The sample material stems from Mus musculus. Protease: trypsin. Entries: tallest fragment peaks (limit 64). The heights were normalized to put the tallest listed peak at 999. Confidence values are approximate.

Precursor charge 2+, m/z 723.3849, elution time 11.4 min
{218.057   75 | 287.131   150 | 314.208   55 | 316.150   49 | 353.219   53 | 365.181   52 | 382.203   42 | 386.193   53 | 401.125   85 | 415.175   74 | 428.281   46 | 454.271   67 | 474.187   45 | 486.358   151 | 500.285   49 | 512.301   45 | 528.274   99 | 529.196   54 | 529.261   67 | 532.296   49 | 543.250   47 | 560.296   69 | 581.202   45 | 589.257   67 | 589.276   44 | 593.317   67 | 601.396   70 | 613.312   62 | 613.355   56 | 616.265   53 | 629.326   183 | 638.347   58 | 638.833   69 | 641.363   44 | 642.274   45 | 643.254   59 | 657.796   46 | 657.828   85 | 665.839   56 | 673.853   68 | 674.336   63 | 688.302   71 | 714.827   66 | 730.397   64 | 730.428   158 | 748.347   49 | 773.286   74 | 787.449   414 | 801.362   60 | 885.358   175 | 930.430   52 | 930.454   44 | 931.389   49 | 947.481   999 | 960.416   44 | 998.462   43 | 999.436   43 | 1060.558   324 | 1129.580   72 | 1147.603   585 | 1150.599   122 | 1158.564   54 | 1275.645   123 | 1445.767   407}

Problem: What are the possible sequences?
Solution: VAQSLC[+57.0215]GEDLIIK [0.99]

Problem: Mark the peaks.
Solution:
* 486.36 = y4
* 601.40 = y5
* 730.43 = y6
* 787.45 = y7
* 947.48 = y8
* 1060.56 = y9
* 1147.60 = y10
* 1275.65 = y11
* 638.35 = y11++
* 673.85 = y12++
* 960.42 = b9
* 930.45 = y8-NH3
* 1129.58 = y10-H2O
* 629.33 = y11-H2O++
* 1445.77 = p
* 218.06 = C[+57.0215]G internal
* 287.13 = AQS internal

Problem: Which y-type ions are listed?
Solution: y4, y5, y6, y7, y8, y9, y10, y11 and y12.

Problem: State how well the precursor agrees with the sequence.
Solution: With a calculated m/z of 723.3871, the error comes to -3.0 ppm.

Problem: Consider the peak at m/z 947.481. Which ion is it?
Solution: The m/z 947.481 peak is y8, meaning the last 8 residues (CGEDLIIK), charge 1+.